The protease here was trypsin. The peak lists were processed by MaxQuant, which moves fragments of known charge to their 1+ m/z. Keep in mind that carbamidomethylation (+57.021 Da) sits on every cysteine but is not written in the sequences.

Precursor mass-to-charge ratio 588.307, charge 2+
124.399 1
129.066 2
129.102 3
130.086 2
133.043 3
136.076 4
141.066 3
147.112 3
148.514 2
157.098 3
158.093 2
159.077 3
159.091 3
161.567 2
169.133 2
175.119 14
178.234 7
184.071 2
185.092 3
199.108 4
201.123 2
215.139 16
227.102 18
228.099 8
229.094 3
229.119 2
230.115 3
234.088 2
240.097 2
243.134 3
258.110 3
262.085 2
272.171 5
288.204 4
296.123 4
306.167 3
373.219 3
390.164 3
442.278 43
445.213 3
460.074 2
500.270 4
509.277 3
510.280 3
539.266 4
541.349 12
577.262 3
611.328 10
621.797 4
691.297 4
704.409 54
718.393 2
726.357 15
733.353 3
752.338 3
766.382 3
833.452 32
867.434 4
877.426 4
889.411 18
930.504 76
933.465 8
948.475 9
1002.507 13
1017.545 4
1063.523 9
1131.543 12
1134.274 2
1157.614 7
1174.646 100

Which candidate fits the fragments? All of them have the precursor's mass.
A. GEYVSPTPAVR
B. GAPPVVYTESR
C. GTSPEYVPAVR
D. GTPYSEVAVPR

Choice C (GTSPEYVPAVR).

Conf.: 0.99
Fragment ions: [(136.076, "imm. Y"), (141.066, "b2-H2O"), (157.098, "int(SP-CO)"), (158.093, "y1-NH3"), (159.077, "b2"), (175.119, "y1"), (185.092, "int(SP)"), (199.108, "int(PE-CO)"), (227.102, "int(PE)"), (228.099, "b3-H2O"), (390.164, "int(PEY)"), (442.278, "y4"), (500.270, "y9-H2O++"), (509.277, "y9++"), (541.349, "y5"), (704.409, "y6"), (833.452, "y7"), (930.504, "y8"), (1017.545, "y9")]